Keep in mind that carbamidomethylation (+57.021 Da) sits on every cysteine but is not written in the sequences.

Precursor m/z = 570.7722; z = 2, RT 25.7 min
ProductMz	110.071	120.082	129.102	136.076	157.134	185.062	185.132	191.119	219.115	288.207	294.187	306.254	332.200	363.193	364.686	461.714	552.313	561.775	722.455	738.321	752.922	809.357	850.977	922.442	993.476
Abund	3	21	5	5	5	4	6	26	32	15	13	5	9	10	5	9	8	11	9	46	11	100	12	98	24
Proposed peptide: FALACNTSEK
Confidence: secure, 99%
Chemical formula: C48H77N13O17S
Monoisotopic mass: 1139.5281 Da
Mass error: +1.5 ppm
Share of listed intensity explained: 79%
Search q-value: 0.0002
Observed mass: 1139.530 Da
Labelled peaks: 120.082 [imm. F], 157.134 [internal AL-28], 185.132 [internal AL], 191.119 [a2], 219.115 [b2], 332.200 [b3], 363.193 [y3], 561.775 [prec-18^2], 738.321 [y6], 809.357 [y7], 922.442 [y8], 993.476 [y9]

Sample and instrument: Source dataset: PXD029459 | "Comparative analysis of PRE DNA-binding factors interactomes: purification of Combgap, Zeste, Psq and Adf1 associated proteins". The biological source of the sample is Drosophila melanogaster. Conditions of this sample: strain: S2 cells; material: nuclear extract; extract: immunoprecipitation eluate. The peptides result from digestion with trypsin. Spectrometer: Orbitrap Fusion Lumos.